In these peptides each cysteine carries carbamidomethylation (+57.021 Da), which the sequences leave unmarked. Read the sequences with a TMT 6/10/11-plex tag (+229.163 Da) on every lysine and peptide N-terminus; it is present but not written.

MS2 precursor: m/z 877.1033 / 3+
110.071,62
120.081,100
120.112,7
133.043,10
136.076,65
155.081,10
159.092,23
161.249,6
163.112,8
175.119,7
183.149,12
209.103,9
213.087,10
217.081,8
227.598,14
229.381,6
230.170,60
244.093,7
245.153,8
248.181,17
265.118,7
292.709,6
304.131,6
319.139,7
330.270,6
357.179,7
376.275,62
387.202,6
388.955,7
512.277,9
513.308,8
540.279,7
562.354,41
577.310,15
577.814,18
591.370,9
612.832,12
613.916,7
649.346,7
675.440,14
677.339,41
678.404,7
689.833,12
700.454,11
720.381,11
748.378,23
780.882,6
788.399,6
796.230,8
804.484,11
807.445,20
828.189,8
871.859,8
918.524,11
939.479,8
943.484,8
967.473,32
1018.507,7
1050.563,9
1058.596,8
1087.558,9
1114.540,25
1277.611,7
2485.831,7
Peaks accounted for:
* 120.08 = F immonium
* 133.04 = C(cam) immonium
* 136.08 = Y immonium
* 159.09 = W immonium
* 217.08 = internal SE
* 230.17 = tag ion
* 244.09 = internal NE
* 265.12 = internal YT
* 304.13 = internal TMA
* 357.18 = internal NEL
* 376.28 = y1
* 562.35 = y2
* 591.37 = b3
* 675.44 = y3
* 678.40 = b4
* 804.48 = y4
* 807.45 = b5
* 918.52 = y5
* 939.48 = a6
* 967.47 = b6
* 1114.54 = b7
* 1277.61 = b8
Candidate: TIFSECFYTMAMNELWK
Est. probability: 0.99
Modifications: only the fixed ones; Formula: C115[13C]8H183N23[15N]2O32S3; Theoretical neutral mass: 2628.2832 Da; Mass error: +1.8 ppm; Intensity explained: 53%; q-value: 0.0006; Source protein: N-acylglucosamine 2-epimerase (Renbp, P82343); Protein positions: 120-136; Taxon: Mus musculus; Neutral mass: 2628.288 Da

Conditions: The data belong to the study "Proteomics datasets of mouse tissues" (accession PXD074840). Species sampled: Mus musculus. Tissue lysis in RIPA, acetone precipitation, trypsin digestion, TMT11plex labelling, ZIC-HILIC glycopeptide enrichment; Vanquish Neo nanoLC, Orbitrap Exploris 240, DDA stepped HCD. Digestion enzyme: trypsin. The instrument in this experiment was Orbitrap Exploris 240; ions were fragmented by HCD.